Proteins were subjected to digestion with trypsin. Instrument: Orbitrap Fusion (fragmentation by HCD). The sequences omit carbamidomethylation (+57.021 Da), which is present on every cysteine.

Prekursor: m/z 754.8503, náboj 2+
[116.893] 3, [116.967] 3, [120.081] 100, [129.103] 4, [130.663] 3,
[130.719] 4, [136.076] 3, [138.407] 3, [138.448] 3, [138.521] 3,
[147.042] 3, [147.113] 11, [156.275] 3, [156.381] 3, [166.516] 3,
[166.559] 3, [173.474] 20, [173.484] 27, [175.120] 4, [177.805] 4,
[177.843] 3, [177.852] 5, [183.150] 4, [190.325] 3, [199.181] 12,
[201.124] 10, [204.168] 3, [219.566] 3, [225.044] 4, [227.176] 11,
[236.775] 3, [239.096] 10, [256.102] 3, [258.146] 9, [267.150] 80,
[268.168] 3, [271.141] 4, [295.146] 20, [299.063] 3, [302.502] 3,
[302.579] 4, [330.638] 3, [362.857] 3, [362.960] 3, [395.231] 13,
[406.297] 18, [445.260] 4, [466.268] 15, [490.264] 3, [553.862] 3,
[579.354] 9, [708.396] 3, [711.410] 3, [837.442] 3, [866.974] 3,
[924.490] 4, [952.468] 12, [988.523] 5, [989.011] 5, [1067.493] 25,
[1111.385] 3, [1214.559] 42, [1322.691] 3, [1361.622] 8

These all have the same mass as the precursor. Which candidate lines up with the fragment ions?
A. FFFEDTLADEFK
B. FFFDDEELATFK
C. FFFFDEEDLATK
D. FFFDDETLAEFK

The answer is FFFDDEELATFK, option B. Number of matched b and y ions: 5 for A, 11 for B, 5 for C and 8 for D.

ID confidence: very strong, 99%
Fragment ions: immonium F at 120.08, y1-H2O at 129.10, y1 at 147.11, a2 at 267.15, b2 at 295.15, y3 at 395.23, y4 at 466.27, y5 at 579.35, y6 at 708.40, y7 at 837.44, y8 at 952.47, y9 at 1067.49, y10 at 1214.56, y11 at 1361.62